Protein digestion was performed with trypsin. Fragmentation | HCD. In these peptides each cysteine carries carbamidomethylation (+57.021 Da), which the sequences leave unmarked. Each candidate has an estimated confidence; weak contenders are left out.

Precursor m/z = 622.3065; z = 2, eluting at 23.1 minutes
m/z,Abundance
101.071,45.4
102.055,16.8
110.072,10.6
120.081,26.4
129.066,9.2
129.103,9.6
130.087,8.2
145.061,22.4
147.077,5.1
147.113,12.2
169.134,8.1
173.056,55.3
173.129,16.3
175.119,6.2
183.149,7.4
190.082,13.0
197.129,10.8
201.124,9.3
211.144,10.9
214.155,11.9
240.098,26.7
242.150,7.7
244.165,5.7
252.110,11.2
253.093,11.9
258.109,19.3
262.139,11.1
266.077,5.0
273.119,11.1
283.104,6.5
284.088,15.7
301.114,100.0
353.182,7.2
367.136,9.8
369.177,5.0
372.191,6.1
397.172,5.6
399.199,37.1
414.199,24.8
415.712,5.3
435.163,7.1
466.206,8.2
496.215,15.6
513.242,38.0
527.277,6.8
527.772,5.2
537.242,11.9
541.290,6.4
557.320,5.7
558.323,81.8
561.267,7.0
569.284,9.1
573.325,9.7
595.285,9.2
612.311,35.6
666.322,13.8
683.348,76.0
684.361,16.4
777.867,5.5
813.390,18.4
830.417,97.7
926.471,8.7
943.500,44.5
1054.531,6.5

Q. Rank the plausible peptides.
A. (carb)-EQLFAVNHDK
Confidence: high

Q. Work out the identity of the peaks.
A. 101.071 -> imm. Q; 102.055 -> imm. E; 110.072 -> imm. H; 120.081 -> imm. F; 129.103 -> y1-18; 130.087 -> y1-17; 145.061 -> a1; 147.113 -> y1; 173.056 -> b1; 214.155 -> int. QL-28; 242.150 -> int. QL; 252.110 -> int. NH; 253.093 -> int. HD; 262.139 -> y2; 273.119 -> a2; 283.104 -> b2-18; 284.088 -> b2-17; 301.114 -> b2; 367.136 -> int. NHD; 397.172 -> b3-17; 399.199 -> y3; 414.199 -> b3; 415.712 -> y7^2+; 466.206 -> int. VNHD; 496.215 -> y4-17; 513.242 -> y4; 527.277 -> y9-18^2+; 527.772 -> y9-17^2+; 561.267 -> b4; 595.285 -> y5-17; 612.311 -> y5; 666.322 -> y6-17; 683.348 -> y6; 813.390 -> y7-17; 830.417 -> y7; 926.471 -> y8-17; 943.500 -> y8; 1054.531 -> y9-17

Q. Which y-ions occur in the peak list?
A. y1, y2, y3, y4, y5, y6, y7 and y8.